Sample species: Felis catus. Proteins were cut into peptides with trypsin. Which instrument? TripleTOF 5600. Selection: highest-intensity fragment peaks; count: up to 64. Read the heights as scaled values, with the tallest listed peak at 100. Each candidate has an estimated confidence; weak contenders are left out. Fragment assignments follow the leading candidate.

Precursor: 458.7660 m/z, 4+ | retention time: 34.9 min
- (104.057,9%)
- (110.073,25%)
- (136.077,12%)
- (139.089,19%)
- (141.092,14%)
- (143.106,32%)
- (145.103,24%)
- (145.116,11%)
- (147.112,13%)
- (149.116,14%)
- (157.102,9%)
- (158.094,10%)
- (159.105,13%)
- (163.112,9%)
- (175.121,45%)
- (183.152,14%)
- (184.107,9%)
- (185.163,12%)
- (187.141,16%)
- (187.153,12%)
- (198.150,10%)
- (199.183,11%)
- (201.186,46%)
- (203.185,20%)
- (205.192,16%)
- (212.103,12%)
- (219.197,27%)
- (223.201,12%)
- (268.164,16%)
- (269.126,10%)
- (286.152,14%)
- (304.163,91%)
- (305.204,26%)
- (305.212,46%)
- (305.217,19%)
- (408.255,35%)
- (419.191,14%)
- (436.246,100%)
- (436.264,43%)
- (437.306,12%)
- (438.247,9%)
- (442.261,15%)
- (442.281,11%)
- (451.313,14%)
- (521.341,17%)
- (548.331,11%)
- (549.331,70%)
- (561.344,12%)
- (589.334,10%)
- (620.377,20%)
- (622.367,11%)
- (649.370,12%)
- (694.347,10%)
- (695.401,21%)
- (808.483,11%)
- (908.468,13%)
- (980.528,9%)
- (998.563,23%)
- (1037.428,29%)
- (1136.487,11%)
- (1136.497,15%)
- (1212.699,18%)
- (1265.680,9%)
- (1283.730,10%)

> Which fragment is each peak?
158.09 y1-NH3
175.12 y1
286.15 y2-H2O
304.16 y2
305.21 intact tag
408.26 a1
419.19 y3
521.34 a2
620.38 b3
695.40 int(FK[iTRAQ8plex]D)
998.56 y5
1212.70 y7
1283.73 y8

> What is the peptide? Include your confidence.
[iTRAQ8plex]-MLATLFK[iTRAQ8plex]DER
Reliability: 99%

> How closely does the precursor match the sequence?
m/z calculated: 458.7695. Resulting error: -7.5 ppm.

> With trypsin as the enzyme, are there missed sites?
The chain stayed uncut after K7, which makes 1.